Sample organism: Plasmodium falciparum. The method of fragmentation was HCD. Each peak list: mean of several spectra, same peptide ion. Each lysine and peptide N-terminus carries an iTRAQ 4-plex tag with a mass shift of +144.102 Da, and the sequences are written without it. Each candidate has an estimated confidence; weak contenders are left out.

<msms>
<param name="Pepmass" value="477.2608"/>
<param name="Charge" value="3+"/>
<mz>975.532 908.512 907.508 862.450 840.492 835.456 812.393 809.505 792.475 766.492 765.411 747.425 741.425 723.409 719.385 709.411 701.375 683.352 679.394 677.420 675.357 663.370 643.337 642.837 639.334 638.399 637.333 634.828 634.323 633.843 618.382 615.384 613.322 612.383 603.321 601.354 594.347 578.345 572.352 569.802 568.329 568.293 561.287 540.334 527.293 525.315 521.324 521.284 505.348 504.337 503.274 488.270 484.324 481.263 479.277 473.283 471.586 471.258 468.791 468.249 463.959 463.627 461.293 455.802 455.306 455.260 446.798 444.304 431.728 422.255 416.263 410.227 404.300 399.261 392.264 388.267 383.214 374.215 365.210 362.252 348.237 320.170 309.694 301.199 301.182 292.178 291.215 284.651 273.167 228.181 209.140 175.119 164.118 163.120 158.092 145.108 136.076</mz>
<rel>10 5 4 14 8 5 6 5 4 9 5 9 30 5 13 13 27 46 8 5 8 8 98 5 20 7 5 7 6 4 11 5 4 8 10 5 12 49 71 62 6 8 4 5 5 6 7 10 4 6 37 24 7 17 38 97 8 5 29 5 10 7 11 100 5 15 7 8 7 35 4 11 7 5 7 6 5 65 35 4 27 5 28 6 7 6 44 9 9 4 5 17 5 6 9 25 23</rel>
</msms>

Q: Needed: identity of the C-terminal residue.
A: Arginine (R)

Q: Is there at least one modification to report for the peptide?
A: No reportable modification.

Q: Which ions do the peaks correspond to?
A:
175.12,y1
504.34,y3
618.38,y4
309.69,y4^2
747.43,y5
374.22,y5^2
862.45,y6
431.73,y6^2
975.53,y7
488.27,y7^2
569.80,y8^2
292.18,b1
568.33,b3
683.35,b4
812.39,b5
158.09,y1-17
601.35,y4-17
301.18,y4-17^2
365.21,y5-18^2
561.29,y8-17^2
540.33,a3
471.26,precursor-18^3
471.59,precursor-17^3
136.08,imm. Y
145.11,intact tag
505.35,y3 iso1

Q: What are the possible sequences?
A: FYLDENGKR (99%)